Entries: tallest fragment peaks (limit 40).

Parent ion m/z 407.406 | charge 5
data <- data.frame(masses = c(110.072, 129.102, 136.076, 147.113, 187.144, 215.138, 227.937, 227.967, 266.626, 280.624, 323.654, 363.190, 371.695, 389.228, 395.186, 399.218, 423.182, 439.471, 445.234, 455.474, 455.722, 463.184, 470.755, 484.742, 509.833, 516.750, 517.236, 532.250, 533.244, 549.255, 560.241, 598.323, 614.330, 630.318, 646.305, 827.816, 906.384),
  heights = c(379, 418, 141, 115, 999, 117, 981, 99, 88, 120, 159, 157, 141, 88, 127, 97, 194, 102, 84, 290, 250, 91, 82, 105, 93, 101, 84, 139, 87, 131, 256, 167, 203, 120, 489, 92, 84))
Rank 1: TLPGMHHPIQM[Oxidation]KPADSEK (prob. 85%) / TLPGM[Oxidation]HHPIQMKPADSEK (prob. 5%)
The site of the modification is ambiguous.
Mods: oxidation on M11 | Calculated monoisotopic mass: 2031.9870 Da | Share of listed intensity explained: 53% | Bonds covered: 6 of 17 | Neutral mass: 2031.994 Da
Fragment matches, taking the likeliest candidate:
| m/z | ion |
|---|---|
| 187.144 | a2 |
| 646.305 | y6 |
| 129.102 | y1-H2O |
| 110.072 | H immonium |
| 560.241 | internal-PGMHH |
| 614.330 | internal-PIQM[Oxidation]K |
| 423.182 | internal-PGMH |
| 598.323 | y11-CH4SO^2+ |
| 323.654 | y6^2+ |
| 363.190 | y3 |
| 549.255 | y5 |
| 630.318 | y11^2+ |
| 215.138 | b2 |
| 147.113 | y1 |
| 463.184 | internal-GMHH |

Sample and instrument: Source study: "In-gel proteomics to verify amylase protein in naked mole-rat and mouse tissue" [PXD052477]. Organisms in this study: Mus musculus and Heterocephalus glaber. Recorded for this sample: extract: in-gel tryptic digest. Peptides were produced with trypsin as the protease. Spectra from Orbitrap Exploris 480, fragmentation method HCD.